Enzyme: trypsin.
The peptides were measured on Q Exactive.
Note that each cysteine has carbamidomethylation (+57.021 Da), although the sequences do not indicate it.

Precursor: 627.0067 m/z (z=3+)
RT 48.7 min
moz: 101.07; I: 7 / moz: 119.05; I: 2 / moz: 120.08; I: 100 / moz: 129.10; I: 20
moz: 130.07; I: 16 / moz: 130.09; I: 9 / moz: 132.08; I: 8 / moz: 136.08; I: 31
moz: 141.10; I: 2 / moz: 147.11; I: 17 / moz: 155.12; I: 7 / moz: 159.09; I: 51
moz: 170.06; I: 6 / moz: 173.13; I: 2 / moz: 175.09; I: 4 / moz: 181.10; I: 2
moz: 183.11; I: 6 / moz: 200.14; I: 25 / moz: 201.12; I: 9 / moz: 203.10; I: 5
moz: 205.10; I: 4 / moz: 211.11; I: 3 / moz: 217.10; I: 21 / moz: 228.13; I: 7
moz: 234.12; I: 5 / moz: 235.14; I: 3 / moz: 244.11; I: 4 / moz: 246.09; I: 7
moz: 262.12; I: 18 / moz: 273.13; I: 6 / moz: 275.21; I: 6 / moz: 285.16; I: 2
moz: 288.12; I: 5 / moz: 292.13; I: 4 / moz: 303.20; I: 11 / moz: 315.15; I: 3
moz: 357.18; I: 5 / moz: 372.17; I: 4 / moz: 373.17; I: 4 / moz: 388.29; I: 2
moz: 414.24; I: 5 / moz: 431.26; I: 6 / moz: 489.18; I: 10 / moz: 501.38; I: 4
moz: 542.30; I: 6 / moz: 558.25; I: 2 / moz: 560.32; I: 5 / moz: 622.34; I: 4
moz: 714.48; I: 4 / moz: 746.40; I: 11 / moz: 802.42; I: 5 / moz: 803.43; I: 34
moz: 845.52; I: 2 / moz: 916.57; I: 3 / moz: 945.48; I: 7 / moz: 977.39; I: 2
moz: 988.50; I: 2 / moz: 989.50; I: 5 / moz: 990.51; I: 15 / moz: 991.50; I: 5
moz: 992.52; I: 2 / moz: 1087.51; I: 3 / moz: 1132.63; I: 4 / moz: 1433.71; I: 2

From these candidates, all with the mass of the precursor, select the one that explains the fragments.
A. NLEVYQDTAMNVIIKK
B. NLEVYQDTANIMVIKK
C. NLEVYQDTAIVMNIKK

A, NLEVYQDTAMNVIIKK. Matched ions (b and y): 10 for A, 8 for B and 8 for C.

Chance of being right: 99%
Peak annotations:
101.07 → Imm-Q
129.10 → y1-H2O
130.09 → y1-NH3
136.08 → Imm-Y
147.11 → y1
200.14 → a2
211.11 → b2-NH3
228.13 → b2
275.21 → y2
288.12 → int DTA
357.18 → b3
388.29 → y3
501.38 → y4
622.34 → y11-NH3^2+
714.48 → y6
845.52 → y7
916.57 → y8
1132.63 → y10